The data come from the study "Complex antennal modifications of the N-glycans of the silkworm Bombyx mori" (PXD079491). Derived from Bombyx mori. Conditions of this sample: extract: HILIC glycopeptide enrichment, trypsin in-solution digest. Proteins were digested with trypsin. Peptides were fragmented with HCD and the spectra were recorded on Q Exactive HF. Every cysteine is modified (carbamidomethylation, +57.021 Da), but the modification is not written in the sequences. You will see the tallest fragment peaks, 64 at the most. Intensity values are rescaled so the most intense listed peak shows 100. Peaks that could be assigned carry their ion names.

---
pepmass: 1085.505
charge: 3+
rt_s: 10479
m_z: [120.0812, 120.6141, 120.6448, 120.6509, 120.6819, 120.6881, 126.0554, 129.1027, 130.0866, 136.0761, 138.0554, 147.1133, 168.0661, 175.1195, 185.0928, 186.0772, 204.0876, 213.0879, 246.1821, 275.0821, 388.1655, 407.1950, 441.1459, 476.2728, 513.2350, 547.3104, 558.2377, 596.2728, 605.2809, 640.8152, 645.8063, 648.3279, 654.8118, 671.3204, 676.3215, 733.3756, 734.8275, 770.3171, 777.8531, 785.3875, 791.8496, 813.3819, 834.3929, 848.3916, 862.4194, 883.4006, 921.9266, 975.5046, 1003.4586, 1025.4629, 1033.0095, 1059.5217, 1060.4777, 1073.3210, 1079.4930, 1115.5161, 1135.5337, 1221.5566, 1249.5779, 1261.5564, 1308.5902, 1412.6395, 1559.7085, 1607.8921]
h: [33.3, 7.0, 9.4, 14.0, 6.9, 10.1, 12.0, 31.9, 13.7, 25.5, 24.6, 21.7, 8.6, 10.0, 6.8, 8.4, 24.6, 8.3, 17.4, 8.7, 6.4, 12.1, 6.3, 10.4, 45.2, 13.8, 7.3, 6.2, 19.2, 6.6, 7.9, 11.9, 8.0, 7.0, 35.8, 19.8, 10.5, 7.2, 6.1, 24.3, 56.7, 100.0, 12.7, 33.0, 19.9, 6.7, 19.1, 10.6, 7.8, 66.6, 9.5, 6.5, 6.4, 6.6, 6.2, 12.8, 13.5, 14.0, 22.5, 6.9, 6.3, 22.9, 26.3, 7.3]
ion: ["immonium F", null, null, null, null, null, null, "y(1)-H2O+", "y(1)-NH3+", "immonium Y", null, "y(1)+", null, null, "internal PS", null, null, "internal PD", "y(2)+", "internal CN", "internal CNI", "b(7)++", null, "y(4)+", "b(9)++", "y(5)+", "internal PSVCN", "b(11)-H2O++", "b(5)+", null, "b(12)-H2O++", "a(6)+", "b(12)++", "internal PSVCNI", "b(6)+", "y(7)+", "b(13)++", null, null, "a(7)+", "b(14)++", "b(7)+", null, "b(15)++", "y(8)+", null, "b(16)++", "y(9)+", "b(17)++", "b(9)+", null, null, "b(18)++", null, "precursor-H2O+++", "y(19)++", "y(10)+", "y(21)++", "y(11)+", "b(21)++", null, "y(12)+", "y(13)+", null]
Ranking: {"RN[-17.0265]GFFAHPDPSVCNIFYNCIEGEATEVK": 0.70}
Measured neutral mass: 3253.493 Da